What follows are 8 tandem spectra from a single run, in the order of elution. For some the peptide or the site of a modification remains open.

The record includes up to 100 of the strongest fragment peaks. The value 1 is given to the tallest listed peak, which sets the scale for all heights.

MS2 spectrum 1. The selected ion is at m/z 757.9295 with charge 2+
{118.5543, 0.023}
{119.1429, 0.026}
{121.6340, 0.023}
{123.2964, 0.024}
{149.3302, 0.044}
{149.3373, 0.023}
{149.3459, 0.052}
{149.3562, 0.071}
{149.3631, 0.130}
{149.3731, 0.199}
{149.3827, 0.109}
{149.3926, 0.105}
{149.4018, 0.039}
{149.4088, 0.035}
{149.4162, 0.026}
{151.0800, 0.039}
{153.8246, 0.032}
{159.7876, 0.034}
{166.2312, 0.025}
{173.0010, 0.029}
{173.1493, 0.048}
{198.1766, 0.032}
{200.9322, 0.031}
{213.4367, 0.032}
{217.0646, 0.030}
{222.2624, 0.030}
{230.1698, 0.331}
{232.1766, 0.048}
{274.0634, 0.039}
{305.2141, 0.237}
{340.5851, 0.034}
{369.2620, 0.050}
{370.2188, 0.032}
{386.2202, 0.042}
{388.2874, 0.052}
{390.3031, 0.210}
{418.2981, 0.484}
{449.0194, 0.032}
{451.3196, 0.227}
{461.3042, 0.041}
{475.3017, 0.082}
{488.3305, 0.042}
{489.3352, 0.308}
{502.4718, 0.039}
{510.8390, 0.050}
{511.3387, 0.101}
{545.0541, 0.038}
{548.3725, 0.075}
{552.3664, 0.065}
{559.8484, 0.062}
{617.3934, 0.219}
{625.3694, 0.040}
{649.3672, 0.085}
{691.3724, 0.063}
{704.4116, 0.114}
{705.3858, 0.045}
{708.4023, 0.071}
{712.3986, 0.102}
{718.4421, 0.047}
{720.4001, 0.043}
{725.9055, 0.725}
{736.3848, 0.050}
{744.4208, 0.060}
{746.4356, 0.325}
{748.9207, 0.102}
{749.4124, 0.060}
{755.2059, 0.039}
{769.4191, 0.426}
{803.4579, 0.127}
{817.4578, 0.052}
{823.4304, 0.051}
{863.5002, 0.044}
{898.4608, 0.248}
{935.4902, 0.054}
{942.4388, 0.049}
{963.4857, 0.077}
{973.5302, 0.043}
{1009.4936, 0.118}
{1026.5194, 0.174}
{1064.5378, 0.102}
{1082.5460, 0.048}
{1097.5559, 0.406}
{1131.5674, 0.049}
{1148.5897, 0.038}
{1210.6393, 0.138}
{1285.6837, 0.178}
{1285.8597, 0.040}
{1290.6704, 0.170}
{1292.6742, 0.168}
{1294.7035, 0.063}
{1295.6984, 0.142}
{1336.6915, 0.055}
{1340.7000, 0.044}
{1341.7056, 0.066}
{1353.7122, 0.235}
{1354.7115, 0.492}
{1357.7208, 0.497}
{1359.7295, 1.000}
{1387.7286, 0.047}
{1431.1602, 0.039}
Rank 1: (tmtpro)-LAQEGC(cam)TK(tmtpro)
Certainty: very high
Modified residues: a TMTpro tag on the N-terminus, carbamidomethylation on C6 and a TMTpro tag on K8 | Molecular formula: C52[13C]14H113N13[15N]4O20S | Precursor mass error: +1.6 ppm | Intensity explained: 35% | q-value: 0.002 | Species: Homo sapiens | Termini: one end was not made by the enzyme
Peak identities:
418.2981 → b1+
769.4191 → y4+
1097.5559 → y7+
746.4356 → b4+
489.3352 → b2+
898.4608 → y5+
305.2141 → whole tag
451.3196 → y1+
617.3934 → b3+
390.3031 → a1+
1026.5194 → y6+
803.4579 → b5+
1009.4936 → y6-NH3+
748.9207 → p-H2O++
1064.5378 → b7+
712.3986 → y3+
963.4857 → b6+
552.3664 → y2+
749.4124 → p-NH3++
935.4902 → a6+
718.4421 → a4+

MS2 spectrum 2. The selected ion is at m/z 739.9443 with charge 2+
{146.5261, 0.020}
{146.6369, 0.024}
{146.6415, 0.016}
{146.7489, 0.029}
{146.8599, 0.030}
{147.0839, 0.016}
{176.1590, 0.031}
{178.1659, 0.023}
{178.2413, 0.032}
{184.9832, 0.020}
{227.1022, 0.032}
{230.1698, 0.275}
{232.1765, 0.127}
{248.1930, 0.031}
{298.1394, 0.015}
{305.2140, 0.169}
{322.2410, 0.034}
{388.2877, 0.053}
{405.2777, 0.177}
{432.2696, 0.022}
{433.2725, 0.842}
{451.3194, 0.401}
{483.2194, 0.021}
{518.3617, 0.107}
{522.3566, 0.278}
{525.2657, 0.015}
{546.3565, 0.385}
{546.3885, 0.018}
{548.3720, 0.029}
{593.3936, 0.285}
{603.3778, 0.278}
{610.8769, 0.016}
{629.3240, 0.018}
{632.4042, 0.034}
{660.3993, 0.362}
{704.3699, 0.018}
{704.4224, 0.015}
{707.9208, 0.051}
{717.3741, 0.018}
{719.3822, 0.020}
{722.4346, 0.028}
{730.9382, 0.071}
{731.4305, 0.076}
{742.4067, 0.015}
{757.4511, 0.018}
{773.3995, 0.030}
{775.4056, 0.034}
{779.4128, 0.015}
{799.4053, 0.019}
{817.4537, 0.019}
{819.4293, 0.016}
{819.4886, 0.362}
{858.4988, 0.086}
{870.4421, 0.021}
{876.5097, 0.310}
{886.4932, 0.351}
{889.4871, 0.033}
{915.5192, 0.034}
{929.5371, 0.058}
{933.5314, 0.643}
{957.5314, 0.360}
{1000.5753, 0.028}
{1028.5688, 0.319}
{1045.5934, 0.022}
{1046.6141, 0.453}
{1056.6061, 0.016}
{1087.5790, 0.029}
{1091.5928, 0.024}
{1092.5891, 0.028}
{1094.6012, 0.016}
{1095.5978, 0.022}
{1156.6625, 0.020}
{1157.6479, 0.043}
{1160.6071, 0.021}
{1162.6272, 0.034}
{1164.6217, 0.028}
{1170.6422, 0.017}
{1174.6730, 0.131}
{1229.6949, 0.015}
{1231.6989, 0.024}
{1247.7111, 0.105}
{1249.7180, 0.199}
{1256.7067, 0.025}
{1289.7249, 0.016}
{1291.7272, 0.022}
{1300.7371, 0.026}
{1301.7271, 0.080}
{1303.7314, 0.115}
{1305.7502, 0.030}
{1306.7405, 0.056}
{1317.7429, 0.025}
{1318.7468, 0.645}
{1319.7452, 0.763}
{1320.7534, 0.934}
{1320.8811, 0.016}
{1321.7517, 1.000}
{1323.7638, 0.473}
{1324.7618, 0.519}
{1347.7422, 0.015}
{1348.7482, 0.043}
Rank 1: (tmtpro)-QLGGPEAAK(tmtpro)
Certainty: very high
Modified residues: a TMTpro tag on the N-terminus and a TMTpro tag on K9 | Molecular formula: C53[13C]14H113N13[15N]4O19 | Precursor mass error: -0.6 ppm | Intensity explained: 49% | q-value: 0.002 | Species: Homo sapiens | Termini: one end was not made by the enzyme
Peak identities:
433.2725 → b1+
933.5314 → y7+
1046.6141 → y8+
451.3194 → y1+
546.3565 → b2+
819.4886 → y5+
660.3993 → b4+
957.5314 → b7+
886.4932 → b6+
1028.5688 → b8+
876.5097 → y6+
593.3936 → y3+
522.3566 → y2+
603.3778 → b3+
405.2777 → a1+
305.2140 → whole tag
518.3617 → a2+
858.4988 → y6-H2O+
731.4305 → p-NH3++
730.9382 → p-H2O++
929.5371 → a7+
915.5192 → y7-H2O+
632.4042 → a4+
227.1022 → int PE
722.4346 → y4+
1000.5753 → a8+
757.4511 → b5+
704.4224 → y4-H2O+
298.1394 → int PEA

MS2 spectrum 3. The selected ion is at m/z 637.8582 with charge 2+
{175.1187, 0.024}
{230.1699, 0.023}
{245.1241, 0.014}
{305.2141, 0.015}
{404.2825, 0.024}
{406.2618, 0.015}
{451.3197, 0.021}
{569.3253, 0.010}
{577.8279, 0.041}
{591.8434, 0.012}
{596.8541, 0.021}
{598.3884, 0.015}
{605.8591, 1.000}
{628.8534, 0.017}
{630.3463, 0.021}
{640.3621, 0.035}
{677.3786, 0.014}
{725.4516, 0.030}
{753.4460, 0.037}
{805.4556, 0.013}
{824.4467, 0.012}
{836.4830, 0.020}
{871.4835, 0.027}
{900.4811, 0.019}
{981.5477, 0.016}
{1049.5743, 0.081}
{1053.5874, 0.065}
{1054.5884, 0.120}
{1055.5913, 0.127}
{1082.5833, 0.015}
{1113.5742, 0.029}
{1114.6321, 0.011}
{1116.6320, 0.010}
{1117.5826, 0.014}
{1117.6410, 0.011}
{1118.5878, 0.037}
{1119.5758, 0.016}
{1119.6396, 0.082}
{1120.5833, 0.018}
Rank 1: (tmtpro)-TYAIM(ox)ISR
Certainty: high
Modified residues: a TMTpro tag on the N-terminus and oxidation on M5 | Molecular formula: C50[13C]7H96N12[15N]2O16S | Precursor mass error: -0.5 ppm | Intensity explained: 59% | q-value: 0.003 | Species: Homo sapiens
Peak identities:
605.8591 → p-CH4SO++
753.4460 → b4+
640.3621 → b3+
725.4516 → a4+
175.1187 → y1+
836.4830 → b5-CH4SO+
900.4811 → b5+
628.8534 → p-H2O++
406.2618 → b1+
305.2141 → whole tag
1082.5833 → b7-H2O+
245.1241 → y2-NH3+
805.4556 → y7-CH4SO+
569.3253 → b2+

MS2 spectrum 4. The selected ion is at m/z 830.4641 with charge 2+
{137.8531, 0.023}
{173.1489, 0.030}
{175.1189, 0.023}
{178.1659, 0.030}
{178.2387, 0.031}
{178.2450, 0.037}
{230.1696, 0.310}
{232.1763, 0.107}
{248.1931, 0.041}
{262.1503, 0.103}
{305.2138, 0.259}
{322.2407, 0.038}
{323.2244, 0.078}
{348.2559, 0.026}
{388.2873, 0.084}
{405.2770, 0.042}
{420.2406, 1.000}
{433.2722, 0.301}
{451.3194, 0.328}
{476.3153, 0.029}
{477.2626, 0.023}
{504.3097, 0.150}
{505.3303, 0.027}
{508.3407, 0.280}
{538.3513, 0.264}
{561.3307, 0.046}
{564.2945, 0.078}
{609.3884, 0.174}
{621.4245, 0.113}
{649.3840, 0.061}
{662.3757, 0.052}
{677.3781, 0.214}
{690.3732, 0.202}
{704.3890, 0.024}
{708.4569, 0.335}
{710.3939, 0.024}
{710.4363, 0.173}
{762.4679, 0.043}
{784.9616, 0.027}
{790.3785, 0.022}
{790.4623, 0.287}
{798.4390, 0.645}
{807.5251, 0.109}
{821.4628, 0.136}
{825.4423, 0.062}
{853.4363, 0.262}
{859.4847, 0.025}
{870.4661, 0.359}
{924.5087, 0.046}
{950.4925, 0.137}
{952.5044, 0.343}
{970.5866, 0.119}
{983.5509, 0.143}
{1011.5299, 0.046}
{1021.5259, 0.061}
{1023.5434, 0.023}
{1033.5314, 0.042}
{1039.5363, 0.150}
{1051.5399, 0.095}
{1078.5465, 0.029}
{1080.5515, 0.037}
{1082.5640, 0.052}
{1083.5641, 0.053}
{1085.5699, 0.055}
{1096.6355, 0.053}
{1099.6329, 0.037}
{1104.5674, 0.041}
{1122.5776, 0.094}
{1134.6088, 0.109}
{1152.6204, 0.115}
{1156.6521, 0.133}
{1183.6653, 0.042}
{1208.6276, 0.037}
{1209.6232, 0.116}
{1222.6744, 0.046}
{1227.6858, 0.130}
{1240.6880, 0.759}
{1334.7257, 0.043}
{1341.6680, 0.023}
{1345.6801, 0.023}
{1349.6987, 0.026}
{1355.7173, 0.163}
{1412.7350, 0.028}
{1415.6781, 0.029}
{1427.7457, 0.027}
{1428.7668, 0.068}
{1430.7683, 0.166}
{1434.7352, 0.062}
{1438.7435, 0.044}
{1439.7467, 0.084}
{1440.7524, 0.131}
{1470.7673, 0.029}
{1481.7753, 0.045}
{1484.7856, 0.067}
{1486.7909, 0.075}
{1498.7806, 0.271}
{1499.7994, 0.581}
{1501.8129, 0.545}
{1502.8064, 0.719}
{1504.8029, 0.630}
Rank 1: (tmtpro)-N(deam)GSLIC(cam)TASK(tmtpro)
Certainty: very high
Modified residues: a TMTpro tag on the N-terminus, deamidation on N1, carbamidomethylation on C6 and a TMTpro tag on K10 | Molecular formula: C58[13C]14H124N14[15N]4O23S | Precursor mass error: -1.3 ppm | Intensity explained: 36% | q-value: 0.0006 | Species: Homo sapiens
Peak identities:
420.2406 → b1+
1240.6880 → y9+
870.4661 → y5+
451.3194 → y1+
790.4623 → b5+
538.3513 → y2+
853.4363 → y5-NH3+
305.2138 → whole tag
677.3781 → b4+
609.3884 → y3+
710.4363 → y4+
983.5509 → y6+
950.4925 → b6+
821.4628 → p-H2O++
1051.5399 → b7+
1122.5776 → b8+
564.2945 → b3+
649.3840 → a4+
1096.6355 → y7+
1222.6744 → y9-H2O+
762.4679 → a5+
1033.5314 → b7-H2O+
1183.6653 → y8+
1104.5674 → b8-H2O+
1023.5434 → a7+
477.2626 → b2+

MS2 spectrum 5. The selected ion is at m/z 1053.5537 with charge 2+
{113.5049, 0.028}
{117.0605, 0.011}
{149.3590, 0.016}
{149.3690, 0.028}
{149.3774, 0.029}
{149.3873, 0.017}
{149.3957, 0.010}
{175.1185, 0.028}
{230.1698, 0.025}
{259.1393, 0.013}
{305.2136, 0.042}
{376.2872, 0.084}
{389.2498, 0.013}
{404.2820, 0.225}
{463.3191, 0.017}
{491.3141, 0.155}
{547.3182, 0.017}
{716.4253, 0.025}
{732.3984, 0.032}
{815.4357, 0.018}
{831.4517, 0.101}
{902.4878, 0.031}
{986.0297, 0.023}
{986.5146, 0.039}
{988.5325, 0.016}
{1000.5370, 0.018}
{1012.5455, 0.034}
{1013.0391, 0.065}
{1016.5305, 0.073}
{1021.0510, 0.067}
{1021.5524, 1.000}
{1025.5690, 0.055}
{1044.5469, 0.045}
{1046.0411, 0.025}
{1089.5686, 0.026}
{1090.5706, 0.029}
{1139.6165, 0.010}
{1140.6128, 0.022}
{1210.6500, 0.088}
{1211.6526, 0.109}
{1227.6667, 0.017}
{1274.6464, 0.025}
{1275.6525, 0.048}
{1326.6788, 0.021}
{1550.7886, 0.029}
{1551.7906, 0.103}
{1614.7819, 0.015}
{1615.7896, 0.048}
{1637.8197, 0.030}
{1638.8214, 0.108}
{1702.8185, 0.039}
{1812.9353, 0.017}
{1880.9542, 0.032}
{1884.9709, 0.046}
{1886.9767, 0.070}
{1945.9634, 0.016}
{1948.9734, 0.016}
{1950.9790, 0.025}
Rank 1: (tmtpro)-VSPQDANPLM(ox)ANGTLTR at M+1
Certainty: very high
Modified residues: a TMTpro tag on the N-terminus and oxidation on M10 | Molecular formula: C82[13C]7H150N24[15N]2O30S | Intensity explained: 79% | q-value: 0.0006 | Species: Homo sapiens
Peak identities:
1021.5524 → p-CH4SO++ M+1
404.2820 → b1+
491.3141 → b2+
1211.6526 → y12-CH4SO+ M+1
1638.8214 → y16-CH4SO+ M+1
1551.7906 → y15-CH4SO+ M+1
831.4517 → b5+
1210.6500 → y12-CH4SO+
376.2872 → a1+
1016.5305 → b7+
1021.0510 → p-CH4SO++
1025.5690 → y10-CH4SO+
1615.7896 → b13+
1275.6525 → y12+ M+1
305.2136 → whole tag
732.3984 → y7+
902.4878 → b6+
1637.8197 → y16-CH4SO+
1090.5706 → y10+ M+1
1550.7886 → y15-CH4SO+
175.1185 → y1+
1089.5686 → y10+
1274.6464 → y12+
716.4253 → b4+
1140.6128 → y11-CH4SO+ M+1
815.4357 → y8-CH4SO+
463.3191 → a2+
547.3182 → y5+
988.5325 → a7+
1614.7819 → y15+
259.1393 → y2-NH3+
389.2498 → y3+
1139.6165 → y11-CH4SO+

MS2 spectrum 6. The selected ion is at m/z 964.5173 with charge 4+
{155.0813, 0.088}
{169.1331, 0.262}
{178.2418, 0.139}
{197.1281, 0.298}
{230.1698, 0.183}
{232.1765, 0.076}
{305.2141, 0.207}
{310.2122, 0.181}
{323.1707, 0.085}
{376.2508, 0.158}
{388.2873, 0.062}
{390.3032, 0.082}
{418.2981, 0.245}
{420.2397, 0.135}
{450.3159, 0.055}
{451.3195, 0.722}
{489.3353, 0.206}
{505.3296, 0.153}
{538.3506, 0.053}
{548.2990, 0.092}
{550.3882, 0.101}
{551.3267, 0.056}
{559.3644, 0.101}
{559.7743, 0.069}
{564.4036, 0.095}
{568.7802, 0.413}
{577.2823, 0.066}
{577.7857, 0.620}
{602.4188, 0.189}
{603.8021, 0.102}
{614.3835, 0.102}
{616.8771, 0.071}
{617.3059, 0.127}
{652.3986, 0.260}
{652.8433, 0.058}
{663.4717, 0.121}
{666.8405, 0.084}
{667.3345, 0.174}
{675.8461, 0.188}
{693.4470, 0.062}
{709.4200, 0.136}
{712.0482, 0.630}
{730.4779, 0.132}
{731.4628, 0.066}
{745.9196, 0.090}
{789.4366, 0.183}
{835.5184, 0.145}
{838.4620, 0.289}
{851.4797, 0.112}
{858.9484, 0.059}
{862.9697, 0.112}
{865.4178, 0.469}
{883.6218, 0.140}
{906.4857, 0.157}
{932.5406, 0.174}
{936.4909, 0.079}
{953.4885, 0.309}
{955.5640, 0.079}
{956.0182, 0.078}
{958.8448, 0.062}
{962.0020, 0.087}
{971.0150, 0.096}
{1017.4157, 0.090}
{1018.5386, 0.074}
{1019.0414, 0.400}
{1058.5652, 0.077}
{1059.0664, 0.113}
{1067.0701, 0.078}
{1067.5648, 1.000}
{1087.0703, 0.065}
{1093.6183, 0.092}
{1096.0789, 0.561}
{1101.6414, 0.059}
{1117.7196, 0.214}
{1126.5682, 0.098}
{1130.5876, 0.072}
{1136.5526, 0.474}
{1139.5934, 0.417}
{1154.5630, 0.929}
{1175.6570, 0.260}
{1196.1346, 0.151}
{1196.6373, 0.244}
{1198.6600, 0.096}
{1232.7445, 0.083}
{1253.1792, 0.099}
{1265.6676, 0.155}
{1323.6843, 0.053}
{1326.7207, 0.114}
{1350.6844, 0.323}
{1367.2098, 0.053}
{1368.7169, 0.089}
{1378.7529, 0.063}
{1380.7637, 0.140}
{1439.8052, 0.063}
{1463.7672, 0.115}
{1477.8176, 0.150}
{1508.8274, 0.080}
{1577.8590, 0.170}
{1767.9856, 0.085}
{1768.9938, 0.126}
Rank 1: (tmtpro)-LSFGEDNSPVILSGPPQSFSEEDSFK(tmtpro)K(tmtpro) at M+1
Certainty: very high
Modified residues: a TMTpro tag on the N-terminus, a TMTpro tag on K26 and a TMTpro tag on K27 | Molecular formula: C155[13C]21H272N34[15N]6O55 | Intensity explained: 59% | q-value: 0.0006 | Species: Homo sapiens
Peak identities:
1067.5648 → y13++
1154.5630 → b8+
451.3195 → y1+
712.0482 → y13+++
1096.0789 → y14++
1136.5526 → b8-H2O+
1139.5934 → y15++
1019.0414 → y12++
1350.6844 → b10+
953.4885 → b6+
197.1281 → int PV
838.4620 → b5+
169.1331 → int PV-CO
652.3986 → b3+
418.2981 → b1+
1196.6373 → y16++ M+1
1117.7196 → y4+
305.2141 → whole tag
789.4366 → y8++
310.2122 → int PVI
1577.8590 → y8+
906.4857 → y10++
505.3296 → b2+
1196.1346 → y16++
883.6218 → y2+
709.4200 → b4+
1463.7672 → b11+
1059.0664 → y13-H2O++ M+1
862.9697 → y9++
559.3644 → y4++
1126.5682 → a8+
745.9196 → y7++
155.0813 → int GP
962.0020 → y11-NH3++
323.1707 → int PPQ
1232.7445 → y5+
390.3032 → a1+
1058.5652 → y13-H2O++
1130.5876 → y15-H2O++
616.8771 → y5++
1087.0703 → y14-H2O++

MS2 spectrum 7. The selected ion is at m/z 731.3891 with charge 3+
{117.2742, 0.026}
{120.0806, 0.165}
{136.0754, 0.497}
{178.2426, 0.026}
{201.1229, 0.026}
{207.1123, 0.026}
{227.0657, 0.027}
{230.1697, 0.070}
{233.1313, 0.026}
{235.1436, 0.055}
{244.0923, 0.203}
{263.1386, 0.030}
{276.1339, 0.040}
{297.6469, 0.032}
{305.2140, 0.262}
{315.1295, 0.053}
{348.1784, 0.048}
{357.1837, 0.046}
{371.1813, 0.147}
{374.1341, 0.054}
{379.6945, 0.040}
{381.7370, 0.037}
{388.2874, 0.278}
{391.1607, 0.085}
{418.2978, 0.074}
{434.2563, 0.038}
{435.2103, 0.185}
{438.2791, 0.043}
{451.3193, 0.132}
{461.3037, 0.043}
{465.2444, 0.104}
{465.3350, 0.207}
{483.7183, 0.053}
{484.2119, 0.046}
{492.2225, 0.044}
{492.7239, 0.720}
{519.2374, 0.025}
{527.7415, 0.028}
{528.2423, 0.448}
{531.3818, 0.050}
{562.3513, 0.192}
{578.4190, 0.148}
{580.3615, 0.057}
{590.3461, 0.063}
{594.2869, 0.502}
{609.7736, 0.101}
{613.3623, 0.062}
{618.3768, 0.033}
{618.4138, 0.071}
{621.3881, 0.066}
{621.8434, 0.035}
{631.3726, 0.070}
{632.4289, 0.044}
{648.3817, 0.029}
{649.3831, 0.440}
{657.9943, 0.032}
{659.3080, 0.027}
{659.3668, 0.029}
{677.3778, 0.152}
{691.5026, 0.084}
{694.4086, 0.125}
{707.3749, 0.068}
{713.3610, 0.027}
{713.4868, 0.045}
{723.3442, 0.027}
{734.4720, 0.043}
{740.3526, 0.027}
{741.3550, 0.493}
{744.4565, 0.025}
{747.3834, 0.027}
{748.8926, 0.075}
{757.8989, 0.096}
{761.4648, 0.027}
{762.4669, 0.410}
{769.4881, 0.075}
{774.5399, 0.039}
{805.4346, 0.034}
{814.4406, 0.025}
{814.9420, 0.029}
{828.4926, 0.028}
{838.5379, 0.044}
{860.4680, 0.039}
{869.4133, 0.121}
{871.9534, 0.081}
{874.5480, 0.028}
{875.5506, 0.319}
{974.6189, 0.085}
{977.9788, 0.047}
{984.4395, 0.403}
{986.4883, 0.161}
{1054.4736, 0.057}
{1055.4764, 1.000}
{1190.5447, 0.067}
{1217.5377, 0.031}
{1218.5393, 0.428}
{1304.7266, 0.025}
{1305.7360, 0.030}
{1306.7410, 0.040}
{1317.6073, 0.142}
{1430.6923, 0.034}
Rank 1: (tmtpro)-C(cam)EFQDAYVLLS(-h2o)EK(tmtpro)
Certainty: moderate
Competing matches: (tmtpro)-C(cam)EFQDAYVLLSE(-h2o)K(tmtpro) (very low)
Species: Homo sapiens
Peak identities for the leading candidate:
1055.4764 → b6+
594.2869 → b2+
136.0754 → Y immonium
741.3550 → b3+
649.3831 → y3+
1218.5393 → b7+
762.4669 → y4+
984.4395 → b5+
875.5506 → y5+
305.2140 → whole tag
244.0923 → int QD
562.3513 → y2-H2O+
120.0806 → F immonium
1317.6073 → b8+
451.3193 → y1+
869.4133 → b4+
465.2444 → b1+
391.1607 → int FQD
974.6189 → y6+
631.3726 → y3-H2O+
1190.5447 → a7+
580.3615 → y2+
235.1436 → int YV-CO
315.1295 → int QDA
438.2791 → y5++
276.1339 → int FQ
1306.7410 → y9-H2O+ M+1
381.7370 → y4++
1430.6923 → b9+
263.1386 → int YV
1305.7360 → y9-H2O+
713.3610 → a3+
723.3442 → b3-H2O+
744.4565 → y4-H2O+

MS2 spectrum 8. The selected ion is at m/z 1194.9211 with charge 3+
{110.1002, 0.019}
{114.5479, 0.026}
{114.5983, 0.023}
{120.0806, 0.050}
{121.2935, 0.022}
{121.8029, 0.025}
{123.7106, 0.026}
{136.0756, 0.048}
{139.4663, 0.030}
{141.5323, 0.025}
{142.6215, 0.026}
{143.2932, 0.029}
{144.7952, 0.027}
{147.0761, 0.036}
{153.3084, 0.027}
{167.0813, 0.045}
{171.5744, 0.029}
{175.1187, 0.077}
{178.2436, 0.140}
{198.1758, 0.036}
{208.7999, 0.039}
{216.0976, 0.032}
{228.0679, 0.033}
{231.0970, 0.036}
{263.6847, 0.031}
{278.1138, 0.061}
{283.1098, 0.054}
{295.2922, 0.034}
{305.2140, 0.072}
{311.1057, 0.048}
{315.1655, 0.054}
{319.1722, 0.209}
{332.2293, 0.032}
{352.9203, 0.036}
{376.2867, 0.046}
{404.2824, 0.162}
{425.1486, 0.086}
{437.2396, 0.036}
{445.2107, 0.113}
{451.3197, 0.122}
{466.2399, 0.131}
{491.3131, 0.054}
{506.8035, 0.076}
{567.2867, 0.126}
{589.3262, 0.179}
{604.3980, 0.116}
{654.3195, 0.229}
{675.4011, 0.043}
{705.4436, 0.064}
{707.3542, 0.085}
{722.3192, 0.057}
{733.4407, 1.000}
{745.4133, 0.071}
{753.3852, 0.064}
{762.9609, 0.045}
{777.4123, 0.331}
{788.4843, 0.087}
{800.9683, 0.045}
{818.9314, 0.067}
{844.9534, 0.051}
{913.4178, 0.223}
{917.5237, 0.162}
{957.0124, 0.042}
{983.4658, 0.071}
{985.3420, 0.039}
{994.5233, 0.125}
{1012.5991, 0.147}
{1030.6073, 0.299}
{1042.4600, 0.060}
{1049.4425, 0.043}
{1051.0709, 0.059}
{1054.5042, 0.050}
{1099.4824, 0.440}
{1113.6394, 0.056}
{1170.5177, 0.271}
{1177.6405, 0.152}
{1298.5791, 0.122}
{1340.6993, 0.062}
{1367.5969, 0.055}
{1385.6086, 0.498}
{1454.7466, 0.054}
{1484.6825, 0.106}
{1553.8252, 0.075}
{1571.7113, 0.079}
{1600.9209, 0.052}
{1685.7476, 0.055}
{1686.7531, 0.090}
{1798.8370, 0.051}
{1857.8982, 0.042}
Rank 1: (tmtpro)-VSLEPSIM(ox)YNVTELNSVSQAGEC(cam)VSTFGSR at M+1
Certainty: very high
Modified residues: a TMTpro tag on the N-terminus, oxidation on M8 and carbamidomethylation on C23 | Molecular formula: C146[13C]7H246N38[15N]2O54S2 | Intensity explained: 70% | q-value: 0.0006 | Species: Homo sapiens
Peak identities:
733.4407 → b4+
1385.6086 → y13+
1099.4824 → y10+
1030.6073 → b7+
1170.5177 → y11+
654.3195 → y6+
913.4178 → y8+
319.1722 → y3+
404.2824 → b1+
917.5237 → b6+
1177.6405 → b8+
1012.5991 → b7-H2O+
466.2399 → y4+
567.2867 → y5+
1298.5791 → y12+
604.3980 → b3+
445.2107 → int PSIM(ox)
1484.6825 → y14+
1686.7531 → y16+ M+1
425.1486 → int M(ox)YN
1571.7113 → y15+
175.1187 → y1+
1553.8252 → b11+
305.2140 → whole tag
753.3852 → y7+
705.4436 → a4+
1340.6993 → b9+
278.1138 → int YN
1042.4600 → y9+
722.3192 → int PSIM(ox)YN
1113.6394 → b8-CH4SO+
1367.5969 → y13-H2O+
1685.7476 → y16+
1454.7466 → b10+
283.1098 → int M(ox)Y-CO
491.3131 → b2+
315.1655 → int NVT
1798.8370 → y17+
120.0806 → F immonium
311.1057 → int M(ox)Y
136.0756 → Y immonium
376.2867 → a1+
231.0970 → int TE
216.0976 → int SQ

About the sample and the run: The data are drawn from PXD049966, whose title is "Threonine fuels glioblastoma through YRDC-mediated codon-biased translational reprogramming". Taxonomy: Homo sapiens. The study asks how threonine and the tRNA t6A-modifying enzyme YRDC support elevated translation in glioblastoma stem cells. Proteomes of patient-derived glioblastoma stem cells grown in control or threonine-altered medium were compared using multiplexed TMTpro labelling. Cell pellets lysed in NP-40 buffer with protease and phosphatase inhibitors; 50 µg protein trypsin-digested, TMTpro labelled, fractionated, and analysed on an Orbitrap Fusion Lumos with MS2 acquisition. Experimental condition: strain: GSC456; material: glioblastoma stem cells; health: glioblastoma; fraction: 04. Proteins were digested with trypsin. The peptide ions were fragmented by HCD; the mass spectrometer was Orbitrap Fusion Lumos.